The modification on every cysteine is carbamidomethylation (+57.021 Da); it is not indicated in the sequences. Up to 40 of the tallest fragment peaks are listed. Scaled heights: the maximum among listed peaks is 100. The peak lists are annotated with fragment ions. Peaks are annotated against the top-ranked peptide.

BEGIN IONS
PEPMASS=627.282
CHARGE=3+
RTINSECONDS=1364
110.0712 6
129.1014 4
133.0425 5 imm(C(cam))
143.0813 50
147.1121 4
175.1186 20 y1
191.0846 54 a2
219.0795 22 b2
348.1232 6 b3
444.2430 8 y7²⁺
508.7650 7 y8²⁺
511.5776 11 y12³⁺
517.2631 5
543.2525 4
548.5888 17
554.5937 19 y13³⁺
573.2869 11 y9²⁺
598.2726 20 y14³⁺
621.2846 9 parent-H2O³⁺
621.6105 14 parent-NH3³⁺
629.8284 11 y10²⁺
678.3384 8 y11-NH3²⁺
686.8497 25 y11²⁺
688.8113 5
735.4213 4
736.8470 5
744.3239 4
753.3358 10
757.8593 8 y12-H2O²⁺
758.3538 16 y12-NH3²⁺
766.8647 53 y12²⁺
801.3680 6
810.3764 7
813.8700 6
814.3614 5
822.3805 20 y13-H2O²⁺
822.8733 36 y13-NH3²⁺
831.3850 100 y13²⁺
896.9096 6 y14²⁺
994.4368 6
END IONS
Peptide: SMECNLEEARAERER - 0.99
Modified residues: only the fixed ones | Chemical formula: C72H122N26O29S2 | Calculated mass: 1878.8312 Da | Source protein: Homer protein homolog 3 (Homer3, Q99JP6) | Protein positions: 308-322 | Protein's organism: Mus musculus

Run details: Organisms in this study: Homo sapiens and Mus musculus. The study asks what sacsin, the protein lost in the neurodegenerative ataxia ARSACS, does in neurons. Endogenous sacsin was immunoprecipitated from SH-SY5Y cells differentiated into neurons, with SACS knockout cells as the negative control, to find its interactors. Label-free proteomics compared cerebella of 5-month-old Sacs knockout and wild-type mice (3 each, each injected twice). Conditions of this sample: strain: C57BL/6; material: cerebellum; genotype: wild type; extract: whole tissue lysate (8 M urea); method: Orbitrap Exploris 480. Cleavage enzyme: trypsin. MS/MS fragmentation: HCD.